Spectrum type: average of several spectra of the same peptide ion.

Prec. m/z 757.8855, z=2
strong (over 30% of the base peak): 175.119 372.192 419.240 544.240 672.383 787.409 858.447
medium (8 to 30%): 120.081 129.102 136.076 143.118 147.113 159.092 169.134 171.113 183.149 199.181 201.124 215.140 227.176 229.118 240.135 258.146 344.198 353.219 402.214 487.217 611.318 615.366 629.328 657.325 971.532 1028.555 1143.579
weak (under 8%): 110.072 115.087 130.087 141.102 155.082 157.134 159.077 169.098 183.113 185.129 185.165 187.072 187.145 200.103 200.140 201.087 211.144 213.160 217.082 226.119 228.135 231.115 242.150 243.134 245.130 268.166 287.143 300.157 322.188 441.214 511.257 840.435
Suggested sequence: Q[-17.0265]FLDGIADGPVPFR (prob. 99%)
Molecular formula: C71H103N17O20; Calculated mass: 1513.7565 Da; Cleavages seen: 10 of 13; Order not fixed by the main ion series: Q1-L3, P10-V11
Labelled peaks: F immonium = 120.08 | internal GI-CO = 143.12 | internal GP = 155.08 | internal IA-CO = 157.13 | internal AD-CO = 159.08 | internal GI = 171.11 | y1 = 175.12 | internal IA = 185.13 | internal AD = 187.07 | internal LD-CO = 201.12 | internal LD = 229.12 | a2 = 231.12 | internal GIA = 242.15 | internal PF = 245.13 | internal IAD = 300.16 | y2 = 322.19 | a3 = 344.20 | b3 = 372.19 | y3-NH3 = 402.21 | y3 = 419.24 | b4 = 487.22 | b5 = 544.24 | y5 = 615.37 | a6 = 629.33 | b6 = 657.33 | y6 = 672.38 | y7 = 787.41 | y8-H2O = 840.44 | y8 = 858.45 | y9 = 971.53 | y10 = 1028.56 | y11 = 1143.58

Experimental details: This one is from Escherichia coli. Precursor fragmentation: HCD.